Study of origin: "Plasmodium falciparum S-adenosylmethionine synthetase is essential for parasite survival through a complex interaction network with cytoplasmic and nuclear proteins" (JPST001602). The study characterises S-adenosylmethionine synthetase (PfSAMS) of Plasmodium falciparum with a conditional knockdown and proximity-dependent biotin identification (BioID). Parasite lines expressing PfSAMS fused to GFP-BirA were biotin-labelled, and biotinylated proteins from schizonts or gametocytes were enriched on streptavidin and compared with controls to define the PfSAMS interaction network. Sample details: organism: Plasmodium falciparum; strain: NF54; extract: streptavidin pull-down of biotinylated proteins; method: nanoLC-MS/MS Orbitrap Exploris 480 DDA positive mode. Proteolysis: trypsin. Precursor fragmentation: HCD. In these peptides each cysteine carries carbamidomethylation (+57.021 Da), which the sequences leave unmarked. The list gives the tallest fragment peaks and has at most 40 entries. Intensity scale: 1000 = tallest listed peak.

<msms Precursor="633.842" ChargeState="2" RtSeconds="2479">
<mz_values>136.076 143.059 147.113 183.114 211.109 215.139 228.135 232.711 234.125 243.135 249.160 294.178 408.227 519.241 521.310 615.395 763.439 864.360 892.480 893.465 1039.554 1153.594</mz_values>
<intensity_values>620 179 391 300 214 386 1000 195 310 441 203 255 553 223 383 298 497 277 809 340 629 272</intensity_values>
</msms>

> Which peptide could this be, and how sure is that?
INFEEILNFK
Chance of being right: 0.99

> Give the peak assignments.
y1	147.113
y2	294.178
y3	408.227
y4	521.310
y6	763.439
y7	892.480
y8	1039.554
y9	1153.594
b2	228.135
b2-17	211.109
int. EI-28	215.139
int. EI	243.135

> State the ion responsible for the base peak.
You are looking at b2 at m/z 228.135, which corresponds to the first 2 residues (IN), charge 1+.